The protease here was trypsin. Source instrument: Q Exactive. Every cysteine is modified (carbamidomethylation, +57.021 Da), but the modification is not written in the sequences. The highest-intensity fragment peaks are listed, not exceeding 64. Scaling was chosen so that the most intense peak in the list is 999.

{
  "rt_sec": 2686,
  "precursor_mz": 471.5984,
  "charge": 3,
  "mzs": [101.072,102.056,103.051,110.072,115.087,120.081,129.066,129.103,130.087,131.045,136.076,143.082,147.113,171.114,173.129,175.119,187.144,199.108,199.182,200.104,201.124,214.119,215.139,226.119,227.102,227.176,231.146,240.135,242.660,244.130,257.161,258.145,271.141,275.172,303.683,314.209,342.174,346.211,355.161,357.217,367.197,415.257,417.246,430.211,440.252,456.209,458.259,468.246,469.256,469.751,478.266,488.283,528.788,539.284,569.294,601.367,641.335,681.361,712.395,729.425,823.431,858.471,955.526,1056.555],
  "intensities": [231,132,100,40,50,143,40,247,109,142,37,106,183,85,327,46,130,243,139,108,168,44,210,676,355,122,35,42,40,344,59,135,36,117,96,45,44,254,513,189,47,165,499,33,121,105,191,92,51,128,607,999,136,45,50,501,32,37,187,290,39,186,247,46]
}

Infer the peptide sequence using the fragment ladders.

Precursor m/z 471.5984, charge 3+, neutral mass 1411.773 Da.

y series, read from the C-terminus, beginning at water plus a proton (19.018):
y1 147.113: +128.095 = K
y2 275.172: +128.059 = Q
y3 346.211: +71.039 = A
y4 417.246: +71.035 = A
y5 488.283: +71.037 = A
y6 601.367: +113.084 = L/I
y7 729.425: +128.058 = Q
y8 858.471: +129.046 = E
y9 955.526: +97.055 = P
MH+ - last y ion: 457.25 = residues not identified by this step

b-ion ladder, read starting at the N-terminus, from a single proton (1.007):
b1 131.045: +130.038 = S with the terminal +43.01
b2 244.130: +113.085 = L/I
b3 357.217: +113.087 = L/I
b4 458.259: +101.042 = T

The match is (+43.01)-SLLTPEQIAAAQK (calculated mass 1411.767 Da). Note that the steps do not separate L from I.

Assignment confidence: fairly high, 90%
Assigned peaks: Q immonium at 101.072, E immonium at 102.056, a1 at 103.051, internal AA-CO at 115.087, y1-H2O at 129.103, y1-NH3 at 130.087, b1 at 131.045, internal AA at 143.082, y1 at 147.113, internal TP-CO at 171.114, internal LT-CO at 187.144, internal TP at 199.108, internal LL-CO at 199.182, internal AQ at 200.104, internal AAA at 214.119, internal LT at 215.139, b2-H2O at 226.119, internal PE at 227.102, internal LL at 227.176, b2 at 244.130, y2-H2O at 257.161, y2-NH3 at 258.145, internal AAQ at 271.141, y2 at 275.172, y3 at 346.211, internal PEQ at 355.161, b3 at 357.217, y4 at 417.246, b4-H2O at 440.252, internal TPEQ at 456.209, b4 at 458.259, internal PEQI at 468.246, y9-H2O(2+) at 469.256, y9-NH3(2+) at 469.751, y9(2+) at 478.266, y5 at 488.283, y10(2+) at 528.788, internal PEQIA at 539.284, y6 at 601.367, y7-NH3 at 712.395, y7 at 729.425, y8 at 858.471, y9 at 955.526